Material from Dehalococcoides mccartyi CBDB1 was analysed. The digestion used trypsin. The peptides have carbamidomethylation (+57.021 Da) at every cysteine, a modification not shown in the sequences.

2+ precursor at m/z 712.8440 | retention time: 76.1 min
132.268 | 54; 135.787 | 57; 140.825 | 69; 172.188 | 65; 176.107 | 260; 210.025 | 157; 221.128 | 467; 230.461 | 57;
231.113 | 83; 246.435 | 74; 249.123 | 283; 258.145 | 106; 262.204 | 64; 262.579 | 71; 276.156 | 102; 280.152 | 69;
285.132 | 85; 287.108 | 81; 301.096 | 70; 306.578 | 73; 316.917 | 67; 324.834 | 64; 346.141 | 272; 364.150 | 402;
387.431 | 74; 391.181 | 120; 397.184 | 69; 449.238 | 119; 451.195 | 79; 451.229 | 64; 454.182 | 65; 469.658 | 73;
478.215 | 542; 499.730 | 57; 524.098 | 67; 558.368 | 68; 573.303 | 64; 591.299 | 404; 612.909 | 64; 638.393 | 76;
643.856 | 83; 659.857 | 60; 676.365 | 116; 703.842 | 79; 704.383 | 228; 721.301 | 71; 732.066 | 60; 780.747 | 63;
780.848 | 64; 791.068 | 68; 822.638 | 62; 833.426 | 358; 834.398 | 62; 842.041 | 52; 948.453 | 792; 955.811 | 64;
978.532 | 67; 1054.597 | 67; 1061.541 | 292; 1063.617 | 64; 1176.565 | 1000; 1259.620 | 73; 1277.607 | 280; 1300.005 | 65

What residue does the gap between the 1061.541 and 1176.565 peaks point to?
The interval measures 115.024 and matches aspartate (D), residue mass 115.027.

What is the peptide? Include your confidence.
FTDLDEIISDEK - 0.99

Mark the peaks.
a2	221.128
b2-H2O	231.113
b2	249.123
y2-H2O	258.145
y2	276.156
b3-H2O	346.141
b3	364.150
y3	391.181
y4	478.215
y5	591.299
parent-H2O^2	703.842
y6	704.383
b6	721.301
y7	833.426
y8	948.453
y9	1061.541
y10	1176.565
y11	1277.607

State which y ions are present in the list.
y2, y3, y4, y5, y6, y7, y8, y9, y10 and y11.

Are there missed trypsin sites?
No, none.